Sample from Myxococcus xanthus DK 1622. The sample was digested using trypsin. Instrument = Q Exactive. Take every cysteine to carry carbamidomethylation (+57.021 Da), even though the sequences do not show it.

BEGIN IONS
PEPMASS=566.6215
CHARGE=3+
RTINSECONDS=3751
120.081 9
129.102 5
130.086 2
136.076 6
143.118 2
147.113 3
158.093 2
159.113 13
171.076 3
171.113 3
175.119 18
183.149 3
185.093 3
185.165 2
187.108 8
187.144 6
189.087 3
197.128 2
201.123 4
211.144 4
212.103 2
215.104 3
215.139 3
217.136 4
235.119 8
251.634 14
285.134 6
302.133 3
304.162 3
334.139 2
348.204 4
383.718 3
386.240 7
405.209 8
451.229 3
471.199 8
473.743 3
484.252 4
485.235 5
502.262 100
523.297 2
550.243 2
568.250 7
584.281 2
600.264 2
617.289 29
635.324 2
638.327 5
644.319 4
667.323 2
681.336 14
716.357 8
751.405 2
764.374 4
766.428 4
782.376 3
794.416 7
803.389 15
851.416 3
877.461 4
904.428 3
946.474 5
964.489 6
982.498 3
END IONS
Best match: LPHFADLTSVDPTER, 99%
Formula: C75H116N20O25; Calculated mass: 1696.8420 Da; Error: +0.4 ppm; Backbone bonds with an ion: 11 of 14; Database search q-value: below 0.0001; Protein match: Transcription termination factor Rho (rho, Q1D9H4); Protein's organism: Myxococcus xanthus
Fragment annotation: 502.262 is y4+ | 617.289 is y5+ | 175.119 is y1+ | 803.389 is y7+ | 681.336 is b6+ | 251.634 is y4++ | 159.113 is SV-CO internal | 120.081 is immonium F | 471.199 is HFAD internal | 235.119 is PH internal | 187.108 is SV internal | 716.357 is y6+ | 405.209 is y3+ | 568.250 is PHFAD internal | 794.416 is b7+ | 964.489 is b9-H2O+ | 187.144 is LT-CO internal | 285.134 is HF internal | 485.235 is y4-NH3+ | 638.327 is b12-H2O++ | 484.252 is y4-H2O+ | 877.461 is b8-H2O+ | 766.428 is a7+ | 211.144 is b2+ | 348.204 is b3+ | 183.149 is a2+ | 215.139 is LT internal | 171.076 is TS-H2O internal | 215.104 is VD internal | 904.428 is y8+ | 189.087 is TS internal | 304.162 is y2+ | 302.133 is SVD internal | 982.498 is b9+ | 667.323 is y12-NH3++ | 158.093 is y1-NH3+ | 600.264 is y5-NH3+ | 334.139 is FAD internal | 197.128 is LT-H2O internal